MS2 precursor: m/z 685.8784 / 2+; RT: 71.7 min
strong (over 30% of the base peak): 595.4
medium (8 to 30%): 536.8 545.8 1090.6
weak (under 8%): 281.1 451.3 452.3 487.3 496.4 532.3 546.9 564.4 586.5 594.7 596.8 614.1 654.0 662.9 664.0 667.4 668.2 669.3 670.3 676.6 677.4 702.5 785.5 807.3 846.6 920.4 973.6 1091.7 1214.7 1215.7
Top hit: [TMTpro]-NIGLSDSVVY, leaning, 80%
Ion assignments: 281.1 is y(2); 702.5 is b(4); 1090.6 is b(8); 1091.7 is b(8) iso1

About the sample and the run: Source species: Homo sapiens. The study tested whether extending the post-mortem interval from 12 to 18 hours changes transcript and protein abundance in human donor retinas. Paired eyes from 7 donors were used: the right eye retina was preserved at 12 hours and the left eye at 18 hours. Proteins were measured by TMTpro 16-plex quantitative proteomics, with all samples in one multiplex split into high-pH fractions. Experimental condition: material: retina (macular punch inferior to fovea); mixed in multiplex: post-mortem interval 12 h and 18 h, 7 donors; fraction: high pH fraction 21% acetonitrile. Digestion protease: trypsin. These are CID spectra acquired on Orbitrap Eclipse. MS2 resolution: low (0.5 m/z tolerance).